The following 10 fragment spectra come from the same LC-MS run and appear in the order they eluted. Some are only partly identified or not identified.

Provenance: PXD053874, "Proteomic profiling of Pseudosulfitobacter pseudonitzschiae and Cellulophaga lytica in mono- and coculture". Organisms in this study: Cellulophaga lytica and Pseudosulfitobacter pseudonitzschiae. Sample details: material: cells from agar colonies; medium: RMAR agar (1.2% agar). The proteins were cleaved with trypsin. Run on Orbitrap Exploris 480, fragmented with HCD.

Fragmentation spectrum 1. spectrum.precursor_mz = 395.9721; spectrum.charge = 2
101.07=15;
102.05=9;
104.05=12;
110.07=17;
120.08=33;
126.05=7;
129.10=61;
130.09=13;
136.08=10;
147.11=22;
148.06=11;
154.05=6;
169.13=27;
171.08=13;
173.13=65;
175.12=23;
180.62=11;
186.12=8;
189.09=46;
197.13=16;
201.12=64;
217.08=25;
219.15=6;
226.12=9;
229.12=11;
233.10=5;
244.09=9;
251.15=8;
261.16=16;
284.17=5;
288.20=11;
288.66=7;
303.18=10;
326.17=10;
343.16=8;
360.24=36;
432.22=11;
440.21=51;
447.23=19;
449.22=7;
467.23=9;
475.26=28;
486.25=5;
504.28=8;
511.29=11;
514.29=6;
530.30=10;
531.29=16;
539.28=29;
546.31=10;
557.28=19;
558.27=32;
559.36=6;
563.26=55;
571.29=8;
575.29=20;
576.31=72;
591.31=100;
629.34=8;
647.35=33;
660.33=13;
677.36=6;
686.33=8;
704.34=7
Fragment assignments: -
Best candidate: none found

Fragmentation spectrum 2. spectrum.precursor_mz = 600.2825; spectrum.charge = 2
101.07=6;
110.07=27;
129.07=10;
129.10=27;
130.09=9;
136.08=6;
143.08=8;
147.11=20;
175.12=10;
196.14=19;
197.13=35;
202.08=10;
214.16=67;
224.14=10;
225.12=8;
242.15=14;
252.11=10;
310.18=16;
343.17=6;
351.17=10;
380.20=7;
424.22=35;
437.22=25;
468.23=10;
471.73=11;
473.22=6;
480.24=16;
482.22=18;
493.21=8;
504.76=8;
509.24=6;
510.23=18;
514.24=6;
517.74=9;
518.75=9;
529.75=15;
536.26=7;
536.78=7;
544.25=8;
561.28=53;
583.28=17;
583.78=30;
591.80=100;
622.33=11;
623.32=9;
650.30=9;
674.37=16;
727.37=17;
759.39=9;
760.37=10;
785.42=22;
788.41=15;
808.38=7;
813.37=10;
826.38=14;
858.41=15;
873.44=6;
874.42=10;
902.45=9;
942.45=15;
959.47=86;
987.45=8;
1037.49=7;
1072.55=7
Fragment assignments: -
Best candidate: none found
Several fragments fit a peptide of similar m/z: QIGNNIHNYK [z=2] - y1 147.11, b2 242.15, y2 310.18, y3 424.22, y4 561.28, y5 674.37, y6 788.41, y7 902.45, y8 959.47, y9 1072.55

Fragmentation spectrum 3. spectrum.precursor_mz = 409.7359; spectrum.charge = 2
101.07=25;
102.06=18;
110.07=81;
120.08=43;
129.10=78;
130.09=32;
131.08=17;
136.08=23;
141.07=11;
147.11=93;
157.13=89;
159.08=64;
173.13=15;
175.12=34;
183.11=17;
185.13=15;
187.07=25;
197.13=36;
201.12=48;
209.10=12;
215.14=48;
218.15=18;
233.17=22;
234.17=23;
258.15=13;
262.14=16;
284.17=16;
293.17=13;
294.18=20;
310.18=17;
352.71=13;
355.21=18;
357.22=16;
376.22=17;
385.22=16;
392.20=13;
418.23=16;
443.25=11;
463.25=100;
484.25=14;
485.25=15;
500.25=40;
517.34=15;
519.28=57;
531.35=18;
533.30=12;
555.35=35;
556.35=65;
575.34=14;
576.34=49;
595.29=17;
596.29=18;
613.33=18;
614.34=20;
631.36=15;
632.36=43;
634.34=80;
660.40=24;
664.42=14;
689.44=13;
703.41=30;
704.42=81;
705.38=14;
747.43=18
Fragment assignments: {"y1-18": 129.10, "y1-17": 130.09, "y1": 147.11, "a2": 157.13, "b2": 185.13, "y2-17": 201.12, "y2": 218.15, "y5-18^2": 258.15, "y5": 533.30, "y6": 634.34, "y7": 747.43}
Best candidate: AITTDVAK
Probability correct: 85%
Mass error: +3.3 ppm
Protein match: D-lactate dehydrogenase (Cytochrome) (Celly_2821, F0RBI8)
Residues whose order the peaks leave open: T4-V6
Further peaks fit a co-eluting peptide: DIRDIQEAHK [z=3] - y2 284.17, y3 355.21, b3 385.22, y4 484.25, b4 500.25

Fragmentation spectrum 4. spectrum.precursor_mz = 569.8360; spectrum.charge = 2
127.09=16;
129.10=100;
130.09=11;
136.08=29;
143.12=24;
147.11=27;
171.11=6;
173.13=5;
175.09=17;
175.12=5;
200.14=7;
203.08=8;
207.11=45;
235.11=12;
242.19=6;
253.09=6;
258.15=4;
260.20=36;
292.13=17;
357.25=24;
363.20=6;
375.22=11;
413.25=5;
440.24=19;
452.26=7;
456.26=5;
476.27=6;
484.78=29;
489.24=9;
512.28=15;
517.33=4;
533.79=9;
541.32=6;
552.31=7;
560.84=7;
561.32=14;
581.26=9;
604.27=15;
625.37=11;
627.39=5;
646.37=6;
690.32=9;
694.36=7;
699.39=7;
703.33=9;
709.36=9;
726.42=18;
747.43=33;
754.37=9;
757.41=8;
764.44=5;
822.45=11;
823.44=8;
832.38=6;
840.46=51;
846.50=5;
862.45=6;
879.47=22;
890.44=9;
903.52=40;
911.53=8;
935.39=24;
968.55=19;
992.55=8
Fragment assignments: {"y1-18": 129.10, "y1-17": 130.09, "y1": 147.11, "b2": 200.14, "y2-18": 242.19, "y2": 260.20, "b8^2": 440.24, "p-17^2": 561.32, "b8-17": 862.45, "b8": 879.47, "b9": 992.55}
Best candidate: KAINHSVELK
Probability correct: 25%

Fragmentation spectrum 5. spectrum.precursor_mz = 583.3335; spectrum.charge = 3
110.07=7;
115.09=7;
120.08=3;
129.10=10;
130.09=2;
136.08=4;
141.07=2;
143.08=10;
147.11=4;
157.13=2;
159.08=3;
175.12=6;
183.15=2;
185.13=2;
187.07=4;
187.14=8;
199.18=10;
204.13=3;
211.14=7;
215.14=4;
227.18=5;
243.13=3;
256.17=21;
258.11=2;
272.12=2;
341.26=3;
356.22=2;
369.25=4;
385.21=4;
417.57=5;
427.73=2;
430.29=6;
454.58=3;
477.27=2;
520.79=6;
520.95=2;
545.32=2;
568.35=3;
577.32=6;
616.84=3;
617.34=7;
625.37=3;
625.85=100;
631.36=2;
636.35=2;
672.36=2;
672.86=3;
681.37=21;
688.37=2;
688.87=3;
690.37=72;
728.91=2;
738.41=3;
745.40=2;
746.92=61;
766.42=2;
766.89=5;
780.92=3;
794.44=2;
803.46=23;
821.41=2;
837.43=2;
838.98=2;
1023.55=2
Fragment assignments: {"imm H": 110.07, "a2": 115.09, "y1-18": 129.10, "y1-17": 130.09, "b2": 143.08, "y1": 147.11, "internal AI-28": 157.13, "internal IP-28": 183.15, "internal AI": 185.13, "internal IL-28": 199.18, "y2": 204.13, "internal IP": 211.14, "internal IL": 227.18, "b3": 256.17, "a4": 341.26, "b4": 369.25, "p-18^3": 577.32, "y13-18^2": 681.37, "y13^2": 690.37, "y14-17^2": 738.41, "y14^2": 746.92, "y15-18^2": 794.44, "y15^2": 803.46, "y16^2": 838.98}
Best candidate: AAILANEDTKIIPGHGK
Probability correct: 65%

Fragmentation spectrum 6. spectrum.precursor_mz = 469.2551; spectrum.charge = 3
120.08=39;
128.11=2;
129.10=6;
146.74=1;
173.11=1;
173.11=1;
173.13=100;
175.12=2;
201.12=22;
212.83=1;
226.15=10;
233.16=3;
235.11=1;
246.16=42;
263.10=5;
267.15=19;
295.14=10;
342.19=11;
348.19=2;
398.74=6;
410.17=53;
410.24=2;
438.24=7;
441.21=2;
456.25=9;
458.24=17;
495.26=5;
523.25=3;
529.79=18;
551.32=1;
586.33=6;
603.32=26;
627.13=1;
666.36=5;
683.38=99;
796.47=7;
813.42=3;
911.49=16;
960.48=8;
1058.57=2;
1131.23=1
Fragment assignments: -
Best candidate: no confident match

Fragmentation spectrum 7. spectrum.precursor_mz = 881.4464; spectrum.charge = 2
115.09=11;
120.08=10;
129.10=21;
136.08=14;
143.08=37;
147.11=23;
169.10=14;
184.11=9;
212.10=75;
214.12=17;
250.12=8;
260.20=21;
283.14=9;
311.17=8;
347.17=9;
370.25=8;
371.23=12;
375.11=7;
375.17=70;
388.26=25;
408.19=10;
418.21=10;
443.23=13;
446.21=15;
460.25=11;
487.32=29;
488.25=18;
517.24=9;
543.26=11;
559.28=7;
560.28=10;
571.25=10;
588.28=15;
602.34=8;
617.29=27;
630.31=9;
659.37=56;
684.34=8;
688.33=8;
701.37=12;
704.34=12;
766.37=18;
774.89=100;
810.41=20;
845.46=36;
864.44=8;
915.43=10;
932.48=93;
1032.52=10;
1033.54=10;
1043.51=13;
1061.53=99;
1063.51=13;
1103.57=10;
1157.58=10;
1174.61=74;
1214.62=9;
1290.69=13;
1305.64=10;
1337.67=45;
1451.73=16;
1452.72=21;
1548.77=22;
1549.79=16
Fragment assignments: -
Best candidate: not identified

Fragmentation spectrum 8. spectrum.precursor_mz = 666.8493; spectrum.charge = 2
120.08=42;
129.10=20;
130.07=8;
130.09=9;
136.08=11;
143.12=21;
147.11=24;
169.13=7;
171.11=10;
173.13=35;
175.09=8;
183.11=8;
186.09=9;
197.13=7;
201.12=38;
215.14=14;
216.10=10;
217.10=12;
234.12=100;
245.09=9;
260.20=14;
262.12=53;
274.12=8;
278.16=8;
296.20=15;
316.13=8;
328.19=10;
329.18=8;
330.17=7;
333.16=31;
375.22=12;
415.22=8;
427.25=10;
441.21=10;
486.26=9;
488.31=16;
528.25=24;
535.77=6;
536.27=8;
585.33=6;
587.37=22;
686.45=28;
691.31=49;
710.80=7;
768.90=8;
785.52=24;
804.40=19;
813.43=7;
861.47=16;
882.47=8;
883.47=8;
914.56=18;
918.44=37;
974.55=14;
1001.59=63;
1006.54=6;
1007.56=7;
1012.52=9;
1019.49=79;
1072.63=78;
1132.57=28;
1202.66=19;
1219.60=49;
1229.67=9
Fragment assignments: -
Best candidate: no confident match
Several fragments fit a peptide of similar m/z: NFASEVVVLDIK [z=2] - y1 147.11, y2 260.20, b2 262.12, b3 333.16, y3 375.22, y4 488.31, y5 587.37, y6 686.45, y7 785.52, y9 1001.59, y10 1072.63

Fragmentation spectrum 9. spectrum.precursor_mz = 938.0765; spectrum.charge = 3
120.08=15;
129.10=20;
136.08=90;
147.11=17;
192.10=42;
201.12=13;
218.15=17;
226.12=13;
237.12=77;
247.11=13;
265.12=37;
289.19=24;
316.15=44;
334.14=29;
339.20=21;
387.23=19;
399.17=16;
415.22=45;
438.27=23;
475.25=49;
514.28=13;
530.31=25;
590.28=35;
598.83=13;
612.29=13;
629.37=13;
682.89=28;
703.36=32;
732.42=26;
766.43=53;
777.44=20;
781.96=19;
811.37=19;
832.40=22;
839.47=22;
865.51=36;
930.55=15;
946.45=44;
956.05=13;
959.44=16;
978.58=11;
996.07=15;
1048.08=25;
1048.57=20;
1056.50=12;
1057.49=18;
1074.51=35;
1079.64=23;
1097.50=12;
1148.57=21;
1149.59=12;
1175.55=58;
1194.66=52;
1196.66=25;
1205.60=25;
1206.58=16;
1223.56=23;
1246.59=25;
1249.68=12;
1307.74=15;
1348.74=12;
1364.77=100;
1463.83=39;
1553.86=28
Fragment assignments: -
Best candidate: unassigned

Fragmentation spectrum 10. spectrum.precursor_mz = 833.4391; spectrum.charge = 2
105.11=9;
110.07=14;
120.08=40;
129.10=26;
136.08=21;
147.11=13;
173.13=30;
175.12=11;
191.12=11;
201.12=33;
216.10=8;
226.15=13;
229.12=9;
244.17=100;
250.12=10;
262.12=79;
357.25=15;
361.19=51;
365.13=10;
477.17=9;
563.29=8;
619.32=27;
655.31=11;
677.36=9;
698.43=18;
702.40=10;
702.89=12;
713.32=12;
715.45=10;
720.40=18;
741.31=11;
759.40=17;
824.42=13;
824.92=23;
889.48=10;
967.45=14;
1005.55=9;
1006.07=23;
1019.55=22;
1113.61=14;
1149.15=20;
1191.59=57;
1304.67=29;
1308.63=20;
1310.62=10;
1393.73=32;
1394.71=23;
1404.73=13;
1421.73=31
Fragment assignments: -
Best candidate: unknown